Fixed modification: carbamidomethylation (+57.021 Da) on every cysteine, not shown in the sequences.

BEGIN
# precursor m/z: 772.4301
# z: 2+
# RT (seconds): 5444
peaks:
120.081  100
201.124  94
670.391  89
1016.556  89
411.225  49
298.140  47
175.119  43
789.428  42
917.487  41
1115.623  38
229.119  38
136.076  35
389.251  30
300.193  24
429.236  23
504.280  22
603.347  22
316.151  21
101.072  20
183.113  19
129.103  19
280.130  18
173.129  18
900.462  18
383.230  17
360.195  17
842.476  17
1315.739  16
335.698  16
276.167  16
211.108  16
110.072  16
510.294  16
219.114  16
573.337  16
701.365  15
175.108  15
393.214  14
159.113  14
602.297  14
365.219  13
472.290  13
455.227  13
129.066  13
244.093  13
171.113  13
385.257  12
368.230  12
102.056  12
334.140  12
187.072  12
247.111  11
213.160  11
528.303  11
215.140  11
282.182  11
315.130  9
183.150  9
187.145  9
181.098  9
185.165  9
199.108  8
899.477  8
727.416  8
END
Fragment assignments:
mz,ion
175.12,y1
276.17,y2
389.25,y3
504.28,y4
603.35,y5
789.43,y6
917.49,y7
1016.56,y8
1115.62,y9
1315.74,y11
229.12,b2
316.15,b3
429.24,b4
528.30,b5
899.48,y7-H2O
900.46,y7-NH3
211.11,b2-H2O
298.14,b3-H2O
411.23,b4-H2O
510.29,b5-H2O
102.06,a1
201.12,a2
185.17,int LV-CO
187.15,int IT-CO
213.16,int LV
215.14,int IT
282.18,int VSL-H2O
300.19,int VSL
101.07,imm. Q
Potential peptides:
#1 EVSLVVQWVDITR [0.99]
Matched intensity: 55%; Backbone bonds with an ion: 11 of 12; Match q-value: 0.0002; Protein: TBC1 domain family member 9B (TBC1D9B, Q66K14); Precursor neutral mass: 1542.846 Da; Order not fixed by the main ion series: E1-V2
Further peaks fit a co-eluting peptide: GAGSYTIM[Oxidation]VLFADQATPTSPIR (3+, m/z 771.39): b2 129.07, y3 385.26, y4 472.29, y5 573.34, y6 670.39, y8 842.48

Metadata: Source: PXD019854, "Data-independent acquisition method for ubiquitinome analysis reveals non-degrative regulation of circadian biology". In terms of species, the sample is from Homo sapiens. Proteins were cut into peptides with trypsin. MS instrument: Q Exactive | fragmentation: HCD.